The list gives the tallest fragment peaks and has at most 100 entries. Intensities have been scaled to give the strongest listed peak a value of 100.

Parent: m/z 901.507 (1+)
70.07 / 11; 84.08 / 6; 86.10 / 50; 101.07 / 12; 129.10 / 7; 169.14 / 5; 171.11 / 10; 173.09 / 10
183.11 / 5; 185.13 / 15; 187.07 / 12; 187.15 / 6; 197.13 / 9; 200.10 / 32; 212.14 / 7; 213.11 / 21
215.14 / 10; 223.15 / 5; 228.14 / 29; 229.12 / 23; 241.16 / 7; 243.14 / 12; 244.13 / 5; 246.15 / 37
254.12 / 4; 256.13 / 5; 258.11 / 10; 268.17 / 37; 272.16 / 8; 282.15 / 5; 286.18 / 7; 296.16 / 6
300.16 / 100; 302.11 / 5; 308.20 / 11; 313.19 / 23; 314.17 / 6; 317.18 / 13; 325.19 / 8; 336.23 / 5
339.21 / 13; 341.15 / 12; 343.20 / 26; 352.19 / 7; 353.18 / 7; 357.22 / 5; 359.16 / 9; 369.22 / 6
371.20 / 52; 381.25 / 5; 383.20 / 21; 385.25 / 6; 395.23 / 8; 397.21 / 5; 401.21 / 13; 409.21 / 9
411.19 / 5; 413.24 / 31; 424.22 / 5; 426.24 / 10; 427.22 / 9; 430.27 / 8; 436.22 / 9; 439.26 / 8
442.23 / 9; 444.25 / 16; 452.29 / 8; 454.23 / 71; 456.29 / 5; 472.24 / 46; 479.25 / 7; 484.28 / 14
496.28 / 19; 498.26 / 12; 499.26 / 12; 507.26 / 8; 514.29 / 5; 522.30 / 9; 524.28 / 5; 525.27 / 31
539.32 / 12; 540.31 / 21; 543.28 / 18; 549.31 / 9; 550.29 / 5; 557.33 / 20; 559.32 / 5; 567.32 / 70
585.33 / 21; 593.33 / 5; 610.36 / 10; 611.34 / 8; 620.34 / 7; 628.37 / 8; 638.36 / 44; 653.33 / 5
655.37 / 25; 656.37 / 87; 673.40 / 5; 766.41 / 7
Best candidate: ATIGELAQV, probability 55% / TAEVALANL, probability 10%
The evidence is split between these peptides.
Neutral mass: 900.500 Da
Ion assignments (first sequence): 86.10 immonium L/I, 101.07 immonium Q, 173.09 b2, 228.14 y2-H2O, 246.15 y2, 272.16 int(TIG), 282.15 int(IGE-H2O), 286.18 b3, 296.16 int(ELA-H2O), 300.16 int(IGE), 313.19 int(LAQ), 314.17 int(ELA), 317.18 y3, 325.19 b4-H2O, 343.20 b4, 371.20 int(GELA), 401.21 int(TIGE), 413.24 y4-NH3, 430.27 y4, 442.23 int(ELAQ), 444.25 a5, 454.23 b5-H2O, 472.24 b5, 557.33 a6, 567.32 b6-H2O, 585.33 b6, 628.37 a7, 638.36 b7-H2O, 656.37 b7, 766.41 b8-H2O

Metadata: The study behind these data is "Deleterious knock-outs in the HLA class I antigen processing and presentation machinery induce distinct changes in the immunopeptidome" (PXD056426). The biological source of the sample is Homo sapiens. Conditions of this sample: strain: HAP1; material: cultured cells; extract: HLA class I immunopeptides (W6/32 immunoprecipitation). Keep in mind that nobody digested this sample with a protease before measuring it. Fragmentation: HCD; instrument: Q Exactive HF.